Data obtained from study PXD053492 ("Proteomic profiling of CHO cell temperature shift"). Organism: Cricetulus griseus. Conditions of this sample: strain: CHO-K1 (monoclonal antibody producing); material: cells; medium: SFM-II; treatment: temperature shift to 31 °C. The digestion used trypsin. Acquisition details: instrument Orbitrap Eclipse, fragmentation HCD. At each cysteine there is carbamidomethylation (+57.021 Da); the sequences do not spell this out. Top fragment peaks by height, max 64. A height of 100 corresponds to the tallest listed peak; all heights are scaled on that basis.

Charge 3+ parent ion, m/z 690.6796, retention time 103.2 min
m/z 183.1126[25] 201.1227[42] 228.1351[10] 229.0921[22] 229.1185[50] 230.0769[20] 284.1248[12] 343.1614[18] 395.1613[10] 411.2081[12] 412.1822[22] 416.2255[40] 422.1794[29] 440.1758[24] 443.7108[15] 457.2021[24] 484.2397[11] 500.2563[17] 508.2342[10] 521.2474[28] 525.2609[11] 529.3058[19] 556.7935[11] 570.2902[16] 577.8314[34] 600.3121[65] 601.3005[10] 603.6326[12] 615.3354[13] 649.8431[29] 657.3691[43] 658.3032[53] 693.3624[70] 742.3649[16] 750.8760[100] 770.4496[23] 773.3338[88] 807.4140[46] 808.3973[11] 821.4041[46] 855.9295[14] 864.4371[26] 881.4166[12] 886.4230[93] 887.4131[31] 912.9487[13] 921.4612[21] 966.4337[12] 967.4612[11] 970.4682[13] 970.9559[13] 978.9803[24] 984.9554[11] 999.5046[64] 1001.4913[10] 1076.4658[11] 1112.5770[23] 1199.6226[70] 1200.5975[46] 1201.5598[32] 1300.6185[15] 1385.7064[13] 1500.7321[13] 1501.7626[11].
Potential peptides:
#1 LDNNLDSVSLLIDHVCSR | 0.99
Modified residues: only the fixed ones; Chemical formula: C86H144N26O31S; Monoisotopic mass: 2069.0212 Da; Explained intensity: 67%; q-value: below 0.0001; Order taken from the database: C16-R18
Ions assigned: a2 201.1227, int(NL) 228.1351, int(NN) 229.0921, b2 229.1185, int(DN) 230.0769, b3 343.1614, y3 422.1794, b4-NH3 440.1758, y7^2 443.7108, b4 457.2021, y8^2 500.2563, y4 521.2474, y9^2 556.7935, b5 570.2902, y10^2 600.3121, y11^2 649.8431, y5 658.3032, y12^2 693.3624, y13-NH3^2 742.3649, y13^2 750.8760, y6 773.3338, y14^2 807.4140, y15-NH3^2 855.9295, y15^2 864.4371, y7 886.4230, y16-NH3^2 912.9487, y16^2 921.4612, y17-NH3^2 970.4682, y17^2 978.9803, y8 999.5046, y9 1112.5770, y10 1199.6226, y12 1385.7064, y13 1500.7321
Apparently also in the isolation window: SIGMHPDDIYAVIQIPGSR, 3+, precursor 690.35. Ions: y4 416.2255, y5 529.3058, y6 657.3691, y7 770.4496, b9 966.4337